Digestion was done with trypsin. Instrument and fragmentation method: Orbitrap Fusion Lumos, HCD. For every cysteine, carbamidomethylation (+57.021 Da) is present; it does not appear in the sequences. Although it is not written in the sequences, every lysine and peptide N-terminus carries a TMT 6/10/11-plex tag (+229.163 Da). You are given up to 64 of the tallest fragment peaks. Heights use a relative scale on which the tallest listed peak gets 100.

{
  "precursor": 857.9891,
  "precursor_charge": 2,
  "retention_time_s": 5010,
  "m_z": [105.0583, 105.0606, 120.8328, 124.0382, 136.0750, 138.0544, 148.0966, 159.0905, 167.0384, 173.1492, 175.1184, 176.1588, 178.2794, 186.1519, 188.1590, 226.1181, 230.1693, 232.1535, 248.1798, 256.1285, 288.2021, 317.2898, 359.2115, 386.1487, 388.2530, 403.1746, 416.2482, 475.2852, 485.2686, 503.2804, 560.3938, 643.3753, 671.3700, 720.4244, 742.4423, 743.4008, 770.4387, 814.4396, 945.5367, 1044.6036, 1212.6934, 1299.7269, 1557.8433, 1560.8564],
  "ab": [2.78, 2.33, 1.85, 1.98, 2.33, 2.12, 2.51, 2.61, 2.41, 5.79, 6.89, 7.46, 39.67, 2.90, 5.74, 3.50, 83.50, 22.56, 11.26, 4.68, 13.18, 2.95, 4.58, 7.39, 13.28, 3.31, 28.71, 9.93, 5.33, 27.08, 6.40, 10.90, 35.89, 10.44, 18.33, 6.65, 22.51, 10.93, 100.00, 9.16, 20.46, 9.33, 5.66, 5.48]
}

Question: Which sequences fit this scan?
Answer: WSPAVPQCKAL (99%)

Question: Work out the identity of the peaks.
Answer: 159.0905: immonium W; 226.1181: internal PQ; 230.1693: intact tag; 256.1285: internal SPA; 386.1487: internal PQC; 388.2530: a1; 416.2482: b1; 475.2852: a2; 485.2686: b2-H2O; 503.2804: b2; 560.3938: y3; 643.3753: a4; 671.3700: b4; 720.4244: y4; 742.4423: a5; 743.4008: internal PQCK; 770.4387: b5; 814.4396: internal PQCKA; 945.5367: y6; 1044.6036: y7; 1212.6934: y9; 1299.7269: y10